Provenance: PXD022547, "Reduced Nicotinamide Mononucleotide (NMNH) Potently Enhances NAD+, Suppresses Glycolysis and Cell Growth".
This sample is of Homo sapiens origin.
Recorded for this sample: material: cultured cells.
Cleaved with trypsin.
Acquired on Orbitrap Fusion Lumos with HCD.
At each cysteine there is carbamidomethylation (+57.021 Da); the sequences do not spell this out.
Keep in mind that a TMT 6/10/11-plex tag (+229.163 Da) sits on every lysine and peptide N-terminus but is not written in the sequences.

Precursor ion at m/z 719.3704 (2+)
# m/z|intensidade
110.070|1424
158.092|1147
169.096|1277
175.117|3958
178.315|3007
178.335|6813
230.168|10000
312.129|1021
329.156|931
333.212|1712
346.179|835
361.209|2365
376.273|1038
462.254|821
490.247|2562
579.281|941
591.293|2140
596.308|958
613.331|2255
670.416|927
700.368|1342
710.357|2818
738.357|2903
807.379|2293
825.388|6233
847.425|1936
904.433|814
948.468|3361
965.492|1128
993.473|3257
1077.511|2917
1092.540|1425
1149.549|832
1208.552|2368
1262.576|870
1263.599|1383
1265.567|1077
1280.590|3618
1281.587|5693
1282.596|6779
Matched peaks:
mz,ion
175.117,y1+ +R
346.179,y3+ +GN
613.331,y6+ +PAV
700.368,y7+ +S
847.425,y8+ +F
948.468,y9+ +T
1077.511,y10+ +E
361.209,b1+ +M
490.247,b2+ +E
591.293,b3+ +T
738.357,b4+ +F
825.388,b5+ +S
993.473,b7+ +PA
1092.540,b8+ +V
1149.549,b9+ +G
1263.599,b10+ +N
158.092,y1-NH3+
329.156,y3-NH3+
596.308,y6-NH3+
807.379,b5-H2O+
904.433,b6-H2O+
333.212,a1+
462.254,a2+
710.357,p-H2O++
169.096,int PA
230.168,intact tag
Top hit: METFSPAVGNR
Est. probability: 0.99
Modified residues: only the fixed ones
Elemental formula: C59[13C]4H101N16[15N]O19S
Precursor mass error: -1.6 ppm
Bond coverage: 9 of 10
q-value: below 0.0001
Precursor neutral mass: 1436.726 Da
Order not shown by the fragments: P6-A7